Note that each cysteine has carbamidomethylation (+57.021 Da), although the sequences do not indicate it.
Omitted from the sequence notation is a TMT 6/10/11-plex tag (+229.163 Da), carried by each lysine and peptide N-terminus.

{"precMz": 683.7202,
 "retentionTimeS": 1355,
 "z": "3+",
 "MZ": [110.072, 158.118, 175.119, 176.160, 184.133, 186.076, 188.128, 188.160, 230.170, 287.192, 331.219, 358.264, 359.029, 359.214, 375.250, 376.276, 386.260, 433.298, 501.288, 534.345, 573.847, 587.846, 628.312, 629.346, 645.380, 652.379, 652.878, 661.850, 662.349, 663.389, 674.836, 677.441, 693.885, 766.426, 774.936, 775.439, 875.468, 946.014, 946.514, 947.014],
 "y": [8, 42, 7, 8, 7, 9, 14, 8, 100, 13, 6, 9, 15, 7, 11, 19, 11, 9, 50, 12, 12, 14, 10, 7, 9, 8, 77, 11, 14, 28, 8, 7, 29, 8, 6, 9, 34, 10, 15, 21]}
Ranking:
#1 GVDQTSKPDETGK (0.99)
Mods: only the fixed ones
Chemical formula: C79[13C]12H152N19[15N]3O30
Intensity explained: 52%
Cleavages seen: 9 of 12
From protein: Zinc finger protein 638 (Zfp638, E9QML5)
Position in protein: 1365-1377
Organism: Mus musculus
Order taken from the database: T5-K7, P8-D9
Fragment assignments: whole tag at 230.170 | b3 at 501.288 | y6 at 875.468 | b9(2+) at 693.885 | y4 at 663.389 | y1 at 376.276 | b7(2+) at 587.846 | b1 at 287.192 | y3 at 534.345 | b2 at 386.260 | y2 at 433.298 | y10(2+) M+1 at 775.439 | a2 at 358.264 | y4-H2O at 645.380 | y10-NH3(2+) at 766.426 | b4 at 629.346 | y10(2+) at 774.936

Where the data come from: The sample comes from Mus musculus. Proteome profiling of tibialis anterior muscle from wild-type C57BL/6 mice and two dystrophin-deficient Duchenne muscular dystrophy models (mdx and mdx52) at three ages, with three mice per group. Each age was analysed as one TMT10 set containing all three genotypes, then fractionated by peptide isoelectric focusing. Sample details: strain: C57BL/6 background; material: tibialis anterior muscle; health: mixed: healthy and Duchenne muscular dystrophy models; time: 80 weeks of age; multiplexed genotypes: wild type, mdx, mdx52 (3 mice each); fraction: IEF fraction 48. The protease here was trypsin. Tandem mass spectra were obtained on Q Exactive by means of HCD fragmentation.